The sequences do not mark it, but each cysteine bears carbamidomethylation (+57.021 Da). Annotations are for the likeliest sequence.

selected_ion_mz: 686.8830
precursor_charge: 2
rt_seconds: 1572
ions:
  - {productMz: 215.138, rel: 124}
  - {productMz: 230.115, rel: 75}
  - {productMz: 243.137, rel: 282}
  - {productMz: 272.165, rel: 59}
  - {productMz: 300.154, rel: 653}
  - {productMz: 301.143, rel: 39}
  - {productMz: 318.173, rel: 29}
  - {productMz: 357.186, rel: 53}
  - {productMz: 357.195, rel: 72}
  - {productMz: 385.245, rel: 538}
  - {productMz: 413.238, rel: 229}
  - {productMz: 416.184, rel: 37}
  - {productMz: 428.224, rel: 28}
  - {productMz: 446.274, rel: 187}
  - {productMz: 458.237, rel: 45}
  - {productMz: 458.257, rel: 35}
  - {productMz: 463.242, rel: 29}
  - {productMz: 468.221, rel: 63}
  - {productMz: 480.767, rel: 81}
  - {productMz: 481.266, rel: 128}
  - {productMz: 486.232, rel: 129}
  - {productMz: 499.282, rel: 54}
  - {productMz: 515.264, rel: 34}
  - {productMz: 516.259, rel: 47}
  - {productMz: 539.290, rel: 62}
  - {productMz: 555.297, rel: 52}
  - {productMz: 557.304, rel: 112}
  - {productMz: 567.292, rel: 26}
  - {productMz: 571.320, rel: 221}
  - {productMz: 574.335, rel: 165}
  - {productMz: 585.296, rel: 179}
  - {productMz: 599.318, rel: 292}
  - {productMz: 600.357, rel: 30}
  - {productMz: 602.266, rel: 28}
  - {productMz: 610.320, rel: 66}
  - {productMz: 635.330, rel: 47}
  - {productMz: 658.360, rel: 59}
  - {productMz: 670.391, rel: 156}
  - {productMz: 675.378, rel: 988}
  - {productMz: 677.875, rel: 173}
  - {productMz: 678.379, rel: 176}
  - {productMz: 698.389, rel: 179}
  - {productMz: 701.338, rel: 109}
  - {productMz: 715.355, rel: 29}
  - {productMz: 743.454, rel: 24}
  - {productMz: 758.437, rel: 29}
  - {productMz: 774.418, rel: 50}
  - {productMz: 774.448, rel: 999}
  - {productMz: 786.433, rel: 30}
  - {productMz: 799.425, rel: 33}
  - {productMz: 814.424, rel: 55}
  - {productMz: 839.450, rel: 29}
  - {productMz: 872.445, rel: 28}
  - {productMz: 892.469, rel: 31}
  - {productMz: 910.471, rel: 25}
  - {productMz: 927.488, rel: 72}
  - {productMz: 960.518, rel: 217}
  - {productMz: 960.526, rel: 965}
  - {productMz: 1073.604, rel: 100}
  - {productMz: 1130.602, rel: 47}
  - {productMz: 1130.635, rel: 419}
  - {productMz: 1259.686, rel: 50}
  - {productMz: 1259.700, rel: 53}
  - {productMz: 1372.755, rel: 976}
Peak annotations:
446.274: y3 +WLK
574.335: y4 +Q
675.378: y5 +T
774.448: y6 +V
960.526: y7 +W
480.767: y7²⁺
1073.604: y8 +L
1130.635: y9 +G
1259.686: y10 +E
243.137: b2 +LE
300.154: b3 +G
413.238: b4 +L
599.318: b5 +W
698.389: b6 +V
799.425: b7 +T
927.488: b8 +Q
557.304: y4-NH3
658.360: y5-NH3
910.471: b8-NH3
215.138: a2
272.165: a3
385.245: a4
571.320: a5
670.391: a6
677.875: precursor-H2O²⁺
678.379: precursor-NH3²⁺
1372.755: precursor
428.224: internal-QWL
486.232: internal-EGLW
Sequences that fit:
  LEGLWVTQWLK	0.99
Modifications: none
Molecular formula: C67H101N15O16
Source protein: enoyl-[acyl-carrier-protein] reductase (Amuc_1190, B2URD0)
Residues: 264-274
Organism: Akkermansia muciniphila
Order not fixed by the main ion series: W9-K11

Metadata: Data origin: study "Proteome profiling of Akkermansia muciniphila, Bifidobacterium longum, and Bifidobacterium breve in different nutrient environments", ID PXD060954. The sample originates from Akkermansia muciniphila ATCC BAA-835. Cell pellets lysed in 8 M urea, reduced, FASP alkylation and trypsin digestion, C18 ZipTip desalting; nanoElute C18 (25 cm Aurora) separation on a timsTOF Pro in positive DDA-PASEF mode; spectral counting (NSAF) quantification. Digestion enzyme: trypsin. Recorded on timsTOF Pro.